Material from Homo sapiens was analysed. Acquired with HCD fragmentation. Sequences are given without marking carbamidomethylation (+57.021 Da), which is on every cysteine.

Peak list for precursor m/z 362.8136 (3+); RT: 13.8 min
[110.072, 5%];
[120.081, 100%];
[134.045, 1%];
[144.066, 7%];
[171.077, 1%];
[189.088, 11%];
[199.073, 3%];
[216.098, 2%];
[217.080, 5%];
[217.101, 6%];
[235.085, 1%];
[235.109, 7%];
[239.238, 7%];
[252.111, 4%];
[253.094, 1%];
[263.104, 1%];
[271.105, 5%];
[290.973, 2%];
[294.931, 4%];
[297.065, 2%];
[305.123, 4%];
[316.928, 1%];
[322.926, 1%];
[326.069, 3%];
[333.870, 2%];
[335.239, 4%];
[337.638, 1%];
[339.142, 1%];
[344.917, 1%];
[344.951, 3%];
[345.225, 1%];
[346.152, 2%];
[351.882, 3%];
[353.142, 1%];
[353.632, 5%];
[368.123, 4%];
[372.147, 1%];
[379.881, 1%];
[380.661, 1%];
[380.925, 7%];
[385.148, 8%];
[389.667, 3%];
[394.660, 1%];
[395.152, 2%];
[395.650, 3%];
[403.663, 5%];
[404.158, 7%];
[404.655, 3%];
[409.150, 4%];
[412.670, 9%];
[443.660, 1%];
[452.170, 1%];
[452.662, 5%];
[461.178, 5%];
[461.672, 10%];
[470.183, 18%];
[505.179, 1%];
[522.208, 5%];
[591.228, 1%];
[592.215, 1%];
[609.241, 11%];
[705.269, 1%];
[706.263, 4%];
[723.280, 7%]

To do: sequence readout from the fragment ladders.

For the precursor at m/z 362.8136 in charge state 3+, the neutral mass is 1085.419 Da.

We read the y series from the C-terminus, starting from water plus a proton (19.018):
y1 134.045: +115.027 = D
y2 271.105: +137.060 = H
y3 385.148: +114.043 = N
y4 522.208: +137.060 = H
y5 609.241: +87.033 = S
y6 723.280: +114.039 = N
From the last y ion to the intact peptide (MH+): 363.15 = a stretch that the mass alone does not identify

These steps get as far as (363.15 Da)NSHNHD, leaving the gaps open.

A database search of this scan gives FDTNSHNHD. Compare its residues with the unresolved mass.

FDT weighs 363.143, for the gap of 363.15.
Calculated mass 1085.416 Da; observed 1085.419 Da.

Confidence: secure, 99%
Peak identities: 120.081 = immonium F, 470.183 = y8^2, 609.241 = y5, 461.672 = y8-NH3^2, 412.670 = y7^2, 385.148 = y3, 404.158 = y7-NH3^2, 235.109 = a2, 723.280 = y6, 110.072 = immonium H, 403.663 = y7-H2O^2, 522.208 = y4, 353.632 = y6-NH3^2, 461.178 = y8-H2O^2, 271.105 = y2, 706.263 = y6-NH3, 368.123 = y3-NH3, 252.111 = internal-HN, 305.123 = y5^2, 216.098 = internal-TN, 592.215 = y5-NH3, 353.142 = y6-H2O^2, 339.142 = internal-NSH, 705.269 = y6-H2O, 505.179 = y4-NH3, 263.104 = b2, 591.228 = y5-H2O, 253.094 = y2-H2O, 134.045 = y1